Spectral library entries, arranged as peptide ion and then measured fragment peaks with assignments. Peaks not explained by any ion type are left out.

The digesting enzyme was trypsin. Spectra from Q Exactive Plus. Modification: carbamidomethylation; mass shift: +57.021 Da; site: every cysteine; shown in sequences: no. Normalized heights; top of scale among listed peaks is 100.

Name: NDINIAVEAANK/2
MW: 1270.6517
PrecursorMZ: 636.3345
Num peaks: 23
88.040 7 imm(D)
129.102 41 y1-H2O
130.087 5 y1-NH3
147.113 25 y1
200.140 9 int IN-CO
202.082 19 a2
228.134 20 int IN
230.077 94 b2
261.155 8 y2
300.157 23 int AVE
315.167 6 a3
332.194 10 y3
343.161 53 b3
403.232 15 y4
440.178 6 b4-NH3
457.203 20 b4
532.268 17 y5
570.292 9 b5
631.345 38 y6
702.377 100 y7
815.466 32 y8
929.502 72 y9
1042.583 8 y10
Confidence: very high